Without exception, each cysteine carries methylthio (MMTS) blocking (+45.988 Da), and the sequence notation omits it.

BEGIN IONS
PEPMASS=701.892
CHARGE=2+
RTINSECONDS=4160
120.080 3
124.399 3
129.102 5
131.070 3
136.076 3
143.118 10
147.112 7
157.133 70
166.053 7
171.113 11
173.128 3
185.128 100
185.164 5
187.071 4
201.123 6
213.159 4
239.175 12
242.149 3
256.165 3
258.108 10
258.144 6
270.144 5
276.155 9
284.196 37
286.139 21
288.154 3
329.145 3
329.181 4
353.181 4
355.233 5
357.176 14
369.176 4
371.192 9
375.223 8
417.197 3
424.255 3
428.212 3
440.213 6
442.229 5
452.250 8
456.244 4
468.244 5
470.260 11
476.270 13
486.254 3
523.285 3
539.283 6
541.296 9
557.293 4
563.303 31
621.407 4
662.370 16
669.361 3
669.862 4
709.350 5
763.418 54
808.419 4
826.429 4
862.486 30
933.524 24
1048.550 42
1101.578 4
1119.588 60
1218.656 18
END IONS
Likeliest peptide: ALVADAVTVSTVEK (near certain)
Modifications: none
Chemical formula: C61H107N15O22
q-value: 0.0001
Protein match: C2H2-type domain-containing protein (AXG93_2294s1380, A0A176WEI8)
Taxon: Marchantia polymorpha
Neutral mass: 1401.769 Da
Residues whose order the peaks leave open: A1-L2
Interpreted peaks:
129.102  y(1)-H2O
143.118  internal-VA-CO
147.112  y(1)
157.133  a(2)
171.113  internal-VA
173.128  internal-VT-CO
185.128  b(2)
185.164  internal-LV-CO
187.071  internal-AD
201.123  internal-VT
213.159  internal-LV
258.108  internal-ADA
258.144  y(2)-H2O
270.144  internal-TVS-H2O
276.155  y(2)
284.196  b(3)
286.139  internal-VAD
288.154  internal-TVS
355.233  b(4)
357.176  internal-VADA
375.223  y(3)
417.197  internal-STVE
452.250  b(5)-H2O
470.260  b(5)
476.270  y(4)
523.285  b(6)-H2O
541.296  b(6)
563.303  y(5)
662.370  y(6)
763.418  y(7)
862.486  y(8)
933.524  y(9)
1048.550  y(10)
1101.578  y(11)-H2O
1119.588  y(11)
1218.656  y(12)

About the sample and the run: Biological source: Marchantia polymorpha. Peptides were produced with trypsin as the protease. Fragmentation: HCD; instrument: Orbitrap Exploris 480.